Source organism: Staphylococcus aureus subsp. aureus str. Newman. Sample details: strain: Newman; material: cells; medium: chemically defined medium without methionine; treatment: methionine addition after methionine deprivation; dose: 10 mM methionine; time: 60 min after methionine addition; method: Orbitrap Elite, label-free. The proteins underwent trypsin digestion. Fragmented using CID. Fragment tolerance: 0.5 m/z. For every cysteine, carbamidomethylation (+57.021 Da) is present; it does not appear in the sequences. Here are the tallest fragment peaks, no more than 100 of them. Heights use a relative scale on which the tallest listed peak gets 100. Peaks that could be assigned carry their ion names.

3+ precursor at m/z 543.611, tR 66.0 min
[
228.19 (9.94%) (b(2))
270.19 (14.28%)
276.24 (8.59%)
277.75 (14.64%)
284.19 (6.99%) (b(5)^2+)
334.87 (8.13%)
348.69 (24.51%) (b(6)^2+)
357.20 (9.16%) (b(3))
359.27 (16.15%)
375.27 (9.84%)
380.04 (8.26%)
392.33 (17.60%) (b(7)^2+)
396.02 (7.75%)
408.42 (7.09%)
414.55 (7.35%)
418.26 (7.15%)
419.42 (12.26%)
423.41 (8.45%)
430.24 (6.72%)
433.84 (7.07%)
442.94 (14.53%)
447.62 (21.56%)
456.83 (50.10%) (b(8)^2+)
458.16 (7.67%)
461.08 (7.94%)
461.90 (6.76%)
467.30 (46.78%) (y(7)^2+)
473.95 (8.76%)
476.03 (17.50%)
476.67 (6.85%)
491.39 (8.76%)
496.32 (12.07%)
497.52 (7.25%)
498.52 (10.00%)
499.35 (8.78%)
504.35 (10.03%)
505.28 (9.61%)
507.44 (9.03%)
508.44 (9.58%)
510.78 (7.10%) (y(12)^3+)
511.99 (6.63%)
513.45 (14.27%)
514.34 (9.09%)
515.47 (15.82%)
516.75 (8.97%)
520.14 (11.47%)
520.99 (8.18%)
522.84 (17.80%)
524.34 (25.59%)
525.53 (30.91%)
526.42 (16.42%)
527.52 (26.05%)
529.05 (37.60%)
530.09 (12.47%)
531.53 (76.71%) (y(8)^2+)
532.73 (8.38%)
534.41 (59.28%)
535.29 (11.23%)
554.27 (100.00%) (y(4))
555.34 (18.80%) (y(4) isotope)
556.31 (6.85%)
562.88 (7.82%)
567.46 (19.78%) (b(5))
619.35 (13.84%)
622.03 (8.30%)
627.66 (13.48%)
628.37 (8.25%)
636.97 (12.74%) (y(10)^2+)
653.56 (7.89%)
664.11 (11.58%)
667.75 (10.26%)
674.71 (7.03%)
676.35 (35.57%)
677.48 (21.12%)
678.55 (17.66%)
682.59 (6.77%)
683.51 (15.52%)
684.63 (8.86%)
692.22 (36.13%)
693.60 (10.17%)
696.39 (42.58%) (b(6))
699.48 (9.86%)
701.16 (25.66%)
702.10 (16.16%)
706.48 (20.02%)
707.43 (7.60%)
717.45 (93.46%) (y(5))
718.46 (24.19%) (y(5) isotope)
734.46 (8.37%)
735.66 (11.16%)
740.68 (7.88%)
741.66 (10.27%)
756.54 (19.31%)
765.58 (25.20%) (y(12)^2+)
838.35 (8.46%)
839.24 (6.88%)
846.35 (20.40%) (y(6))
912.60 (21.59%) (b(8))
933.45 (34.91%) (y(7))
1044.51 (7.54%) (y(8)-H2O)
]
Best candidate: VKEPLESEYPYFK
Conf.: 0.99
Competing matches: n/a
Modified residues: none
Formula: C78H113N15O23
Matched intensity: 39%
Bond coverage: 8 of 12
Species: Staphylococcus aureus
Residues the ladder does not order: P4-L5, P10-K13